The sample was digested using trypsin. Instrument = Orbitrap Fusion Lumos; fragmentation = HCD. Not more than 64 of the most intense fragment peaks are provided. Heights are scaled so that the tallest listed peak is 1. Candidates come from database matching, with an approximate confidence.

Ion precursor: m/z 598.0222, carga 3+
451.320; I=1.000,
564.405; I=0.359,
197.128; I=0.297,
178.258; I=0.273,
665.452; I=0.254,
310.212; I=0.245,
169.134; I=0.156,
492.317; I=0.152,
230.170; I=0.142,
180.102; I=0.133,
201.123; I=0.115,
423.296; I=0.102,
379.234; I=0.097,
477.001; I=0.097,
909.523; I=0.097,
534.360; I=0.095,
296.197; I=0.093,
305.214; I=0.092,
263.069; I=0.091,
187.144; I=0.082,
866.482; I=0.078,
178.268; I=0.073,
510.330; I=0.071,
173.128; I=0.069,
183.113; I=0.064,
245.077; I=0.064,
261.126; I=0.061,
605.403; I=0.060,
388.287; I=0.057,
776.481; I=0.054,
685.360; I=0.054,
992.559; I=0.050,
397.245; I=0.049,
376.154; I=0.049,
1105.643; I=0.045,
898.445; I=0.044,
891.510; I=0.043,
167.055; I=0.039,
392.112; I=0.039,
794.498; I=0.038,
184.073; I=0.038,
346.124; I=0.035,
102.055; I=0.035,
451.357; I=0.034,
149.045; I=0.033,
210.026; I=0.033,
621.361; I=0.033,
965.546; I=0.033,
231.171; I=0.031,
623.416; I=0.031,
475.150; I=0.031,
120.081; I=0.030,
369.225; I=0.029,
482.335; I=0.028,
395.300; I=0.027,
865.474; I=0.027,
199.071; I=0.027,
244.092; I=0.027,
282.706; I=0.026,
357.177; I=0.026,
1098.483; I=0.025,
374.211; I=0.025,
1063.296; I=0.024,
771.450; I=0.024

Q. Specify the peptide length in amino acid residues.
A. 13 residues in total.

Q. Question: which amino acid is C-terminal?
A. The residue is lysine (K).

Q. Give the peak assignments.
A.
y1: 451.320
y2: 564.405
internal PV: 197.128
y3: 665.452
internal LPV: 310.212
internal PV-CO: 169.134
b5-H2O: 492.317
b2: 201.123
internal LPVI: 423.296
y5: 909.523
b3-H2O: 296.197
cleaved tag: 305.214
internal M[+15.9949]D: 263.069
b5: 510.330
a2: 173.128
b2-H2O: 183.113
internal DE: 245.077
internal LM[+15.9949]: 261.126
b6-H2O: 605.403
y4-H2O: 776.481
internal PVILM[+15.9949]D: 685.360
y6-CH4SO: 992.559
internal SLPV: 397.245
internal LM[+15.9949]D: 376.154
y7-CH4SO: 1105.643
y5-H2O: 891.510
internal M[+15.9949]DE: 392.112
y4: 794.498
internal DET: 346.124
imm(E): 102.055
b6: 623.416
a5: 482.335
y2 2+: 282.706
internal ILM[+15.9949]: 374.211

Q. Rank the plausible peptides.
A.
1) ISLPVILM[+15.9949]DETLK[+304.2071] [99%]

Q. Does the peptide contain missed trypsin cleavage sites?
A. None.

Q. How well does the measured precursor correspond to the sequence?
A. Error +3.3 ppm vs. calculated m/z 598.0202.